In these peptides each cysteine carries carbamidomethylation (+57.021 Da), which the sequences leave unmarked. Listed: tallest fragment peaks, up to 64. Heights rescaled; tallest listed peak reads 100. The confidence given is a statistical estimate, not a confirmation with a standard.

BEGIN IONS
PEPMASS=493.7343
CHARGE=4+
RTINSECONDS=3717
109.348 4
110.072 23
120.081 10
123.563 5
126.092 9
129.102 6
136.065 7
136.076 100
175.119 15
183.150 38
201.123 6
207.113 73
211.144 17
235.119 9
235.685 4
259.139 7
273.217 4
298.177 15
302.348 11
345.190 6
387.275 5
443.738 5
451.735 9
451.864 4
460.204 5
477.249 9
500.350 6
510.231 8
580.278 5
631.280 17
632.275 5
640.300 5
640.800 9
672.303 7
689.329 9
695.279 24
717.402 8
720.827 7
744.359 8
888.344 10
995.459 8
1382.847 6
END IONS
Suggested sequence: AYPLSPHFNHLGNDM[+15.9949]SR
Confidence: 90%
Could also be: none in contention
Mods: oxidation on M15
Chemical formula: C86H126N26O26S
Calculated monoisotopic mass: 1970.9057 Da
From protein: DNA-directed RNA polymerase, mitochondrial (RPO41, P13433)
Observed mass: 1970.908 Da
Order taken from the database: A1-S5, H7-L11, G12-S16
Fragment matches:
y1: 175.119
y6: 695.279
y11^2: 672.303
y12^2: 720.827
y3-CH4SO: 345.190
y6-CH4SO: 631.280
y7-CH4SO: 744.359
y9-CH4SO: 995.459
y11-CH4SO^2: 640.300
a2: 207.113
int. PL-CO: 183.150
int. LS: 201.123
int. PL: 211.144
int. PH: 235.119
int. PLS: 298.177
Imm-H: 110.072
Imm-F: 120.081
Imm-Y: 136.076

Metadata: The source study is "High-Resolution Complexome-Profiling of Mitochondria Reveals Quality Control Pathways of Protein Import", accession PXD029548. The sample is from Saccharomyces cerevisiae. Experimental condition: material: isolated mitochondria; extract: digitonin-solubilised protein complexes, blue native gel slice; fraction: gel slice 113. Protein cleavage by trypsin. The instrument used was Orbitrap Exploris 480.